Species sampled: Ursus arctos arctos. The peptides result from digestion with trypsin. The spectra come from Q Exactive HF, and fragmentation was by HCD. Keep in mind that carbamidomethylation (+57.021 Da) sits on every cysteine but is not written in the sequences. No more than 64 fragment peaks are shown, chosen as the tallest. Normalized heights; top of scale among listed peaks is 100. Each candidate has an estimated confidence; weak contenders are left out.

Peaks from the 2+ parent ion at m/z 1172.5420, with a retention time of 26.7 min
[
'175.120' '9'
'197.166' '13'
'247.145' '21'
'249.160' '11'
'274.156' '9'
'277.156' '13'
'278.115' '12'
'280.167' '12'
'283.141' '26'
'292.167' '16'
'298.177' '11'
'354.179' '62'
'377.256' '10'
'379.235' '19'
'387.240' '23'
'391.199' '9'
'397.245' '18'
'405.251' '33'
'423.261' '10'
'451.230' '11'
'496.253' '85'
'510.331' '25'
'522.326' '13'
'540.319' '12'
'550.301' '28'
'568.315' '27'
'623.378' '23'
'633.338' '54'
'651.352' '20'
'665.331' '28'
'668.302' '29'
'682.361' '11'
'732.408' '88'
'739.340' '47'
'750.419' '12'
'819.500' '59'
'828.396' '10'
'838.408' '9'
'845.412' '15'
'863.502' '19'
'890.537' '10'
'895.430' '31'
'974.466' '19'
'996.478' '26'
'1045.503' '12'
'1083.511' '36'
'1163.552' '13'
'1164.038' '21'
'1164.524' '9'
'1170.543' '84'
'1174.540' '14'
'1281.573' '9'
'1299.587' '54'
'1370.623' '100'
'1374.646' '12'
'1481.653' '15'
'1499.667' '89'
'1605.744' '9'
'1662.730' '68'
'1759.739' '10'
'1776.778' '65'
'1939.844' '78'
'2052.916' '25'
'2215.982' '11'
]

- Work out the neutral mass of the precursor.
  From (m/z − 1.00728) × 2 we get 2343.069 Da.

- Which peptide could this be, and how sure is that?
  KYIYNYEAESSTGVAGDSFSR (0.99)

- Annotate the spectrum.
  - y1, 175.12
- internal YI-CO, 249.16
- b2-H2O, 274.16
- internal YI, 277.16
- internal YN, 278.12
- b2, 292.17
- a3, 377.26
- b3-H2O, 387.24
- internal IYN, 391.20
- b3, 405.25
- y4, 496.25
- a4, 540.32
- b4-H2O, 550.30
- b4, 568.32
- b5-NH3, 665.33
- y6, 668.30
- b5, 682.36
- y7, 739.34
- b6-NH3, 828.40
- y8, 838.41
- y9, 895.43
- b7, 974.47
- y10, 996.48
- b8, 1045.50
- y11, 1083.51
- precursor-NH3(2+), 1164.04
- y12, 1170.54
- b9, 1174.54
- y13-H2O, 1281.57
- y13, 1299.59
- y14, 1370.62
- y15-H2O, 1481.65
- y15, 1499.67
- b14, 1605.74
- y16, 1662.73
- y17-NH3, 1759.74
- y17, 1776.78
- y18, 1939.84
- y19, 2052.92
- y20, 2215.98

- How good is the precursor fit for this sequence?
  Error in ppm: +1.7 (calculated m/z 1172.5400).

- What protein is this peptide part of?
  Apolipoprotein B-100 (APOB, A0A8M1F8I6, Ursus maritimus), residues 44 to 64.

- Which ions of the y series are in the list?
  y1, y4, y6, y7, y8, y9, y10, y11, y12, y13, y14, y15, y16, y17, y18, y19 and y20.